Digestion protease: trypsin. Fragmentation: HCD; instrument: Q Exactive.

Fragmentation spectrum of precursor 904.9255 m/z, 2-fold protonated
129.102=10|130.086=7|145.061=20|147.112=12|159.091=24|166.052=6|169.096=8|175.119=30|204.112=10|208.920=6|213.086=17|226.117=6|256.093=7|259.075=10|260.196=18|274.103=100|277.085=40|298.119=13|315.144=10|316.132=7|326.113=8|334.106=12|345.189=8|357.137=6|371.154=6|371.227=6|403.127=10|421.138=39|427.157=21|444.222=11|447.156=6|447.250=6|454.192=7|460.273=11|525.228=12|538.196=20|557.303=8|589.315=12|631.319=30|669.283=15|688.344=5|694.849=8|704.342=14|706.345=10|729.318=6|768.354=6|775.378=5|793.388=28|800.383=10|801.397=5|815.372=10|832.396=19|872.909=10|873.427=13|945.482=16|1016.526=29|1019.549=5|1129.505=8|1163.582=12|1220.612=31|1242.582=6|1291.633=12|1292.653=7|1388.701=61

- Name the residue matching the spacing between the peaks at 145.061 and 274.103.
  gap=129.042; residue=glutamate (E); residue mass=129.043

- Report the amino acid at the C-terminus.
  Lysine, i.e. K.

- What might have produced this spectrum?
  SGEM[+15.9949]PAGFAIQDEAELK - 99%

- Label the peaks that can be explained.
  274.103 -> b3, 1388.701 -> y13, 277.085 -> int. EM[+15.9949], 421.138 -> b4, 1220.612 -> y11, 1016.526 -> y9, 145.061 -> b2, 832.396 -> y7, 260.196 -> y2, 945.482 -> y8, 704.342 -> y6, 334.106 -> int. GEM[+15.9949], 1163.582 -> y10, 589.315 -> y5, 525.228 -> b6-CH4SO, 1291.633 -> y12, 147.112 -> y1, 444.222 -> int. PAGFA, 460.273 -> y4, 259.075 -> int. EM[+15.9949]-H2O, 403.127 -> b4-H2O, 815.372 -> y7-NH3, 129.102 -> y1-H2O, 557.303 -> int. PAGFAI, 694.849 -> y13++, 169.096 -> int. PA, 454.192 -> b5-CH4SO, 130.086 -> y1-NH3, 256.093 -> b3-H2O, 316.132 -> int. M[+15.9949]PA, 226.117 -> int. PAG, 371.227 -> y3-H2O, 729.318 -> b8-CH4SO, 357.137 -> b4-CH4SO